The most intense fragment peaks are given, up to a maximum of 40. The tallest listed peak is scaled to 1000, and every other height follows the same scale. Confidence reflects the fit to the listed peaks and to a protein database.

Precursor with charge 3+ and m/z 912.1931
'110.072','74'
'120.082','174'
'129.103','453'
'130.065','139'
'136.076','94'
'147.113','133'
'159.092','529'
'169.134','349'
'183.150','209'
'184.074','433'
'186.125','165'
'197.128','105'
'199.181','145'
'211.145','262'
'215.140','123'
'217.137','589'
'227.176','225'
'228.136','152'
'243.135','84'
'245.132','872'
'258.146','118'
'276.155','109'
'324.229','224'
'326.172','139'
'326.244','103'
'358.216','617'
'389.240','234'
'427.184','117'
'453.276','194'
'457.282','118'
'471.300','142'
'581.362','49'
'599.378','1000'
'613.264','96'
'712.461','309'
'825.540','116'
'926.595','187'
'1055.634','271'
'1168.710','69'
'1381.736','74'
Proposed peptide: IMLLVQAGKPVDDWIETLLPLLEK
Confidence: highly likely, 90%
Runners-up: none
PTMs: none
Monoisotopic mass: 2733.5391 Da
Precursor error: +6.7 ppm
Explained intensity: 86%
Cleavages seen: 12 of 23
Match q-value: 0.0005
From protein: 6-phosphogluconate dehydrogenase, decarboxylating (ppm-2, Q7SFZ4)
Protein positions: 73-96
Species: Neurospora crassa
Precursor neutral mass: 2733.557 Da
Annotation: 599.38 is y5 | 245.13 is b2 | 358.22 is b3 | 217.14 is a2 | 159.09 is Imm-W | 129.10 is y1-H2O | 169.13 is PV-CO internal | 712.46 is y6 | 1055.63 is y9 | 211.15 is LP internal | 389.24 is y3 | 227.18 is LL internal | 324.23 is LLP internal | 183.15 is LP-CO internal | 926.60 is y8 | 186.13 is GK internal | 228.14 is VQ internal | 199.18 is LL-CO internal | 471.30 is b4 | 147.11 is y1 | 215.14 is TL internal | 457.28 is MLLV internal | 258.15 is y2-H2O | 427.18 is PVDD internal | 825.54 is y7 | 276.16 is y2 | 197.13 is PV internal | 326.24 is LLV internal | 613.26 is PVDDW internal | 243.14 is IE internal | 1168.71 is y10 | 581.36 is y5-H2O

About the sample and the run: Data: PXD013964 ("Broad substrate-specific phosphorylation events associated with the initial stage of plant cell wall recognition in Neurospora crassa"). This one is from Neurospora crassa. Sample details: strain: FGSC 2489; genotype: wild type; medium: Vogel's salts, pre-grown on 2% sucrose; treatment: D-xylose; dose: 2 mM; time: 2 minute. Peptides were produced with trypsin as the protease. Acquisition instrument: Q Exactive.